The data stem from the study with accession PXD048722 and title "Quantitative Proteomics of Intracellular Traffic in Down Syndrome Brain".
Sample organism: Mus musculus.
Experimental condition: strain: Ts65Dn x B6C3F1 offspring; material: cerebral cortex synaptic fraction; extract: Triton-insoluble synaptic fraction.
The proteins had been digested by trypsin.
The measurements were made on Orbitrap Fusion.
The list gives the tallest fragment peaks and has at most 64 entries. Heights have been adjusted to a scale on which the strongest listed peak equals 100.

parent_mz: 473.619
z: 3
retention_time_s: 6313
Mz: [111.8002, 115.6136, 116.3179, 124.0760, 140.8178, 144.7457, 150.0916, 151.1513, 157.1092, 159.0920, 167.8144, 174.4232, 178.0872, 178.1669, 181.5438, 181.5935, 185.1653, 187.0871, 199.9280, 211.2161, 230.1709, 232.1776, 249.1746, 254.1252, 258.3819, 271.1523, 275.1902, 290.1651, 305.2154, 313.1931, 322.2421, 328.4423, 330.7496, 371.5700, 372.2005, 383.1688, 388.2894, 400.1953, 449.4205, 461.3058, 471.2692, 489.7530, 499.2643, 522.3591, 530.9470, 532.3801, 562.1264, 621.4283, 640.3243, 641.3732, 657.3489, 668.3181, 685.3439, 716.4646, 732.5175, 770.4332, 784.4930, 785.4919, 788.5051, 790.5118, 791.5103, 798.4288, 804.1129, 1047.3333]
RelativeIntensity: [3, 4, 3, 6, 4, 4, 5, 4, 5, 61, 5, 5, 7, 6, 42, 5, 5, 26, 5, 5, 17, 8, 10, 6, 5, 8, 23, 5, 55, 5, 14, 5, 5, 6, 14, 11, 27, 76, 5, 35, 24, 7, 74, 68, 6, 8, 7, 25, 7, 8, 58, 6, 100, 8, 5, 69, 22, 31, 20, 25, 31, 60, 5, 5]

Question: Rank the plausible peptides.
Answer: RNEVWLVK[TMTpro]A (very strong, 99%)

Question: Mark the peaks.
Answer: immonium W 159.0920, b_2-NH3 254.1252, b_2 271.1523, cleaved tag 305.2154, a_3 372.2005, b_3-NH3 383.1688, b_3 400.1953, a_4 471.2692, b_4 499.2643, y_2 522.3591, VK[TMTpro] internal 532.3801, y_3 621.4283, a_5 657.3489, b_5-NH3 668.3181, b_5 685.3439, a_6 770.4332, b_6 798.4288

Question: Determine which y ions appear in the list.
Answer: y2 and y3.

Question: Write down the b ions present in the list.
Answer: b2, b3, b4, b5 and b6.

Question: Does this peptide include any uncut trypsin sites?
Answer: Number missed: 2, directly after R1 and K8.

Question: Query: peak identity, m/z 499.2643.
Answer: The peak at m/z 499.2643 is b_4: the first 4 residues (RNEV), charge 1+.